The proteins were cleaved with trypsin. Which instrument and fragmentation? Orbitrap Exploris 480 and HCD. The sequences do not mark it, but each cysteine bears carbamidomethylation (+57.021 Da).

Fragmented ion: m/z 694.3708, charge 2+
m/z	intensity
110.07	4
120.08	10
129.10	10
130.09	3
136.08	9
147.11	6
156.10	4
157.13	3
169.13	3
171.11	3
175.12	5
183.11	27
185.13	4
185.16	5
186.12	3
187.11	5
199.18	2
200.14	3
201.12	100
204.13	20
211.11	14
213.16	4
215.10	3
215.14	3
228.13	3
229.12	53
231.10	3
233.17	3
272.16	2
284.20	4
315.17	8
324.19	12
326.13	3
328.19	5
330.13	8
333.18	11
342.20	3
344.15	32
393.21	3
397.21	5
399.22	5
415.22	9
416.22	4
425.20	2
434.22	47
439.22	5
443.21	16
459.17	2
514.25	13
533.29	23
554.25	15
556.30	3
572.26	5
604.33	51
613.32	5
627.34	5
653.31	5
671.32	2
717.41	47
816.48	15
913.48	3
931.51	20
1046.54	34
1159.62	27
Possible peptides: {"EVLDDVIAVTEGK": "99%"}
PTMs: none; Calculated mass: 1386.7242 Da; Precursor error: +2.0 ppm; Intensity explained: 83%; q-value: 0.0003; Neutral mass: 1386.727 Da
Peaks accounted for: 147.11 -> y1; 204.13 -> y2; 333.18 -> y3; 434.22 -> y4; 533.29 -> y5; 604.33 -> y6; 717.41 -> y7; 816.48 -> y8; 931.51 -> y9; 1046.54 -> y10; 1159.62 -> y11; 229.12 -> b2; 342.20 -> b3; 572.26 -> b5; 671.32 -> b6; 129.10 -> y1-H2O; 130.09 -> y1-NH3; 186.12 -> y2-H2O; 187.11 -> y2-NH3; 315.17 -> y3-H2O; 416.22 -> y4-H2O; 211.11 -> b2-H2O; 324.19 -> b3-H2O; 439.22 -> b4-H2O; 554.25 -> b5-H2O; 653.31 -> b6-H2O; 201.12 -> a2; 157.13 -> int. IA-CO; 171.11 -> int. AV; 185.13 -> int. IA; 185.16 -> int. VL-CO; 213.16 -> int. VL; 215.10 -> int. DV; 231.10 -> int. TE; 272.16 -> int. AVT; 284.20 -> int. VIA; 328.19 -> int. VLD; 330.13 -> int. DDV; 344.15 -> int. LDD; 399.22 -> int. DVIA; 443.21 -> int. VLDD